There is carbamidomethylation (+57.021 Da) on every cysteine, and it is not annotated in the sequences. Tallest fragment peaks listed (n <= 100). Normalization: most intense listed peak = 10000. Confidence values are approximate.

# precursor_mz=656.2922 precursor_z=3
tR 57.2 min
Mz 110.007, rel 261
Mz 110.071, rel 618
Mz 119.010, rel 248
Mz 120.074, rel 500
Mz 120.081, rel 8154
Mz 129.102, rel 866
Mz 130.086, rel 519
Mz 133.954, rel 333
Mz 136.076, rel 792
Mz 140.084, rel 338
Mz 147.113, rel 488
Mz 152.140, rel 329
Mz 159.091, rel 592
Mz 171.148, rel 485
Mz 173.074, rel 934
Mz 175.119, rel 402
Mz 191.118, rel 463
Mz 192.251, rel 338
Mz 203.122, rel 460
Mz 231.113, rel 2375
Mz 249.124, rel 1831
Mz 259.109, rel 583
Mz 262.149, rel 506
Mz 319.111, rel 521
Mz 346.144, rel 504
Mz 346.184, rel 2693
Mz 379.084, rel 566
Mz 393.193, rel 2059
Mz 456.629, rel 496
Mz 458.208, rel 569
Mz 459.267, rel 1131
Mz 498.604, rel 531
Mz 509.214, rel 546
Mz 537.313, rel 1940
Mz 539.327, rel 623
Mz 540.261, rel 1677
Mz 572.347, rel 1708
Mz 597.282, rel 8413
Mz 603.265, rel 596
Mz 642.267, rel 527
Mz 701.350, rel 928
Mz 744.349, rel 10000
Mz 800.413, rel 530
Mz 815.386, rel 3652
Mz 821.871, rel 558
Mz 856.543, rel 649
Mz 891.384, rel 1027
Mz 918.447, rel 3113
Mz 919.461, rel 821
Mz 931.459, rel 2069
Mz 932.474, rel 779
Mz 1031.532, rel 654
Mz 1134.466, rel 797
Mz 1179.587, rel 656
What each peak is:
y1: 175.12
y2: 262.15
y3: 393.19
y4: 540.26
y5: 597.28
y6: 744.35
y7: 815.39
y10 2+: 603.27
b2-H2O: 259.11
b3-H2O: 346.14
b7-H2O: 891.38
b9-H2O: 1134.47
a2: 249.12
immonium H: 110.07
immonium F: 120.08
Possible identities:
  EFSFHNFN(deam)QAFGFMSR, 0.35
  EFSFHNFNQ(deam)AFGFMSR, 0.30
  EFSFHNFNQAFGFMSR as its M+1 isotope, 0.25
  EFSFHN(deam)FNQAFGFMSR, 0.10

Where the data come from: Origin (species): Homo sapiens. Peptides were produced with trypsin as the protease. These are HCD spectra.